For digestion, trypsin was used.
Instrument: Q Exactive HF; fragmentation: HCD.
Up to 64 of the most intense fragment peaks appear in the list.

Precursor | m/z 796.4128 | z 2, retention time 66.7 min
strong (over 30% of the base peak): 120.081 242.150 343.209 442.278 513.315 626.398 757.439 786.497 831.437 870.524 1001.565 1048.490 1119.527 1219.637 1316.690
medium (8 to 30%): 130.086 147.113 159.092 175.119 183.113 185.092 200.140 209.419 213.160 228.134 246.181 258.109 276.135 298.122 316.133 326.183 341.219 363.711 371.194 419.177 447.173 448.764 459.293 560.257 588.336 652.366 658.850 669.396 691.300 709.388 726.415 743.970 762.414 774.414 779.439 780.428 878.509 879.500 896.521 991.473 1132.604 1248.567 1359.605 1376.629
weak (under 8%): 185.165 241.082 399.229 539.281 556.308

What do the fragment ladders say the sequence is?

Precursor m/z 796.4128 at 2+ works out to 1590.811 Da neutral mass.

Take water plus a proton (19.018) as the start and read the y series from the C-terminus:
y1 175.119: +156.101 = R
y3 343.209: +168.090 = a gap (could be A + P, in either order)
y4 442.278: +99.069 = V
y5 513.315: +71.037 = A
y6 626.398: +113.083 = L/I
y7 757.439: +131.041 = M
y8 870.524: +113.085 = L/I
y9 1001.565: +131.041 = M
y10 1132.604: +131.039 = M
y11 1219.637: +87.033 = S
y12 1316.690: +97.053 = P
MH+ - last y ion: 275.13 = a gap (could be F + Q, or K + M(+15.99), in either order)

Combined: <275.13>PSMMLMLAV<168.090>R. These steps give only the mass of each gap. Leu and Ile weigh the same, so both are written L.

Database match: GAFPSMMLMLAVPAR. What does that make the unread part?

- GAF: calculated 275.127, observed 275.13
- PA: calculated 168.090, observed 168.090
The peptide's calculated mass is 1590.808 Da.

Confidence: very strong, 99%
Peak identities: 175.119 y(1); 343.209 y(3); 442.278 y(4); 513.315 y(5); 626.398 y(6); 757.439 y(7); 870.524 y(8); 1001.565 y(9); 1132.604 y(10); 1219.637 y(11); 1316.690 y(12); 658.850 y(12) 2+; 276.135 b(3); 326.183 y(3)-NH3; 185.092 int(PS); 298.122 int(PSM-H2O); 316.133 int(PSM); 447.173 int(PSMM); 560.257 int(PSMML); 691.300 int(PSMMLM); 120.081 immonium F
Probably co-isolated: QVLTNLGAVLQEAGC(cam)GWENVVK, 3+, precursor 795.75. Ions: 147.113 y(1); 228.134 b(2); 246.181 y(2); 341.219 b(3); 459.293 y(4); 556.308 b(5); 588.336 y(5); 669.396 b(6); 726.415 b(7); 774.414 y(6); 831.437 y(7); 896.521 b(9); 991.473 y(8); 1048.490 y(9); 1119.527 y(10); 1248.567 y(11); 1376.629 y(12)